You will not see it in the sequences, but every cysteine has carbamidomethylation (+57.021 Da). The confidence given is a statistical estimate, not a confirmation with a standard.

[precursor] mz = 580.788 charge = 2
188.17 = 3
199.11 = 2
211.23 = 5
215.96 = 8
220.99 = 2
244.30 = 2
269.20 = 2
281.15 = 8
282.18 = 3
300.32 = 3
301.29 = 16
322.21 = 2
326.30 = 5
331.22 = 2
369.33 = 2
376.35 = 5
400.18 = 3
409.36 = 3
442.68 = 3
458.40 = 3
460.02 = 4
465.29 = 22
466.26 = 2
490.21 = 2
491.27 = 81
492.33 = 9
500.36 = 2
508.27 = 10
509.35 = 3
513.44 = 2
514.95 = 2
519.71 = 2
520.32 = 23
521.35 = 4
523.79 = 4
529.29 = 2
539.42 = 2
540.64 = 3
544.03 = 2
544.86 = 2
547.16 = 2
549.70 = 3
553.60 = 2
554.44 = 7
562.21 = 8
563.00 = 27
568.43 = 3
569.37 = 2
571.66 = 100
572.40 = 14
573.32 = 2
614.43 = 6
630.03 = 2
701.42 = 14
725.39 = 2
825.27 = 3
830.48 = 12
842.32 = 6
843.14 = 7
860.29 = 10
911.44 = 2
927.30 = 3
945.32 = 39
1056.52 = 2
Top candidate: NTDESTLVGPK
Certainty: confident, 99%
Modified residues: none
Elemental formula: C48H81N13O20
Intensity explained: 43%
Backbone bonds with an ion: 8 of 10
Stretches of unproven order: T6-L7, P10-K11
Peak identities:
| m/z | ion |
|---|---|
| 188.17 | a(2)+ |
| 215.96 | b(2)+ |
| 244.30 | y(2)+ |
| 301.29 | y(3)+ |
| 400.18 | y(4)+ |
| 460.02 | b(4)+ |
| 523.79 | y(10)++ |
| 547.16 | b(5)+ |
| 571.66 | precursor-H2O++ |
| 614.43 | y(6)+ |
| 701.42 | y(7)+ |
| 830.48 | y(8)+ |
| 842.32 | b(8)-H2O+ |
| 860.29 | b(8)+ |
| 927.30 | y(9)-H2O+ |
| 945.32 | y(9)+ |

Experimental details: Sample organism: Oryza sativa. Recorded for this sample: material: undifferentiated cultured cells; extract: tryptic digest; fraction: IEF fraction 1. Digestion of the proteins employed trypsin. Spectra from LTQ Orbitrap. Fragment m/z values are accurate only to about 0.5.